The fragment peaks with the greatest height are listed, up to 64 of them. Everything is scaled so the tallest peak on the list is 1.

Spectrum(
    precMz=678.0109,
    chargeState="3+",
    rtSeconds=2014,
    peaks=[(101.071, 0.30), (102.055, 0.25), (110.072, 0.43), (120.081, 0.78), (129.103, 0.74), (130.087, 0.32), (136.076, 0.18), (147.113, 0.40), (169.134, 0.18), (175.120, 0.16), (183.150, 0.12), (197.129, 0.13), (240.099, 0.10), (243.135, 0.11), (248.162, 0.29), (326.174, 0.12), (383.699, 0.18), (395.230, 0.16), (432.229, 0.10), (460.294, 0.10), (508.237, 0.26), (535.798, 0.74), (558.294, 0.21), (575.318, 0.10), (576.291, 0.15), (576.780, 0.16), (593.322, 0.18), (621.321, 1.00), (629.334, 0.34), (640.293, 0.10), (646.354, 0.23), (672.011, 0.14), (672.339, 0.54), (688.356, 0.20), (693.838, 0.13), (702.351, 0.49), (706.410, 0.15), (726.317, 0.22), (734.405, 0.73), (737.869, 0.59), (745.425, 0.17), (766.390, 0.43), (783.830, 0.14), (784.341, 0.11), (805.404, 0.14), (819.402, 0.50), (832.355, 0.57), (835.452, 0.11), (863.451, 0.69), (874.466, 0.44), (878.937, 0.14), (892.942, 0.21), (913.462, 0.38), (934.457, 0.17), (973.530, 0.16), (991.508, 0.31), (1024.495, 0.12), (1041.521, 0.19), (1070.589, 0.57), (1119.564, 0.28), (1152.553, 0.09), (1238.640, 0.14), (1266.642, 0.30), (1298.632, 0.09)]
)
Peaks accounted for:
mz,ion
147.113,y1 +K
248.162,y2 +T
395.230,y3 +F
558.294,y4 +Y
629.334,y5 +A
766.390,y6 +H
383.699,y6^2
913.462,y7 +F
1041.521,y8 +Q
1298.632,y10 +EQ
508.237,b4
621.321,b5 +I
734.405,b6 +L
863.451,b7 +E
432.229,b7^2
991.508,b8 +Q
1119.564,b9 +Q
1266.642,b10 +F
702.351,b11^2 +H
737.869,b12^2 +A
819.402,b13^2 +Y
892.942,b14^2 +F
129.103,y1-18
130.087,y1-17
1024.495,y8-17
1152.553,y9-17
576.291,y9-18^2
576.780,y9-17^2
693.838,b11-17^2
934.457,b15-18^2
593.322,a5
706.410,a6
835.452,a7
1238.640,a10
672.011,precursor-18^3
672.339,precursor-17^3
243.135,internal-LE
101.071,immonium Q
102.055,immonium E
110.072,immonium H
120.081,immonium F
136.076,immonium Y
What it could be:
1) RMYGILEQQFHAYFTK | 99%
Modified residues: none
Calculated mass: 2031.0037 Da
Precursor error: +3.5 ppm
Intensity explained: 73%
Cleavages seen: 12 of 15
Source protein: Small ribosomal subunit protein uS4 (rpsD, Q72CF5)
Order not fixed by the main ion series: R1-G4

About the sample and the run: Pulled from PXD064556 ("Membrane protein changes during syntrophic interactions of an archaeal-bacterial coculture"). The study's record names Nitratidesulfovibrio vulgaris str. Hildenborough and Methanococcus maripaludis S2. Sample details: material: whole cells; medium: CCMA medium, anaerobic, 37 °C; time: stationary phase. The digestion used trypsin. Mass spectrometer Orbitrap Exploris 480, fragmentation HCD.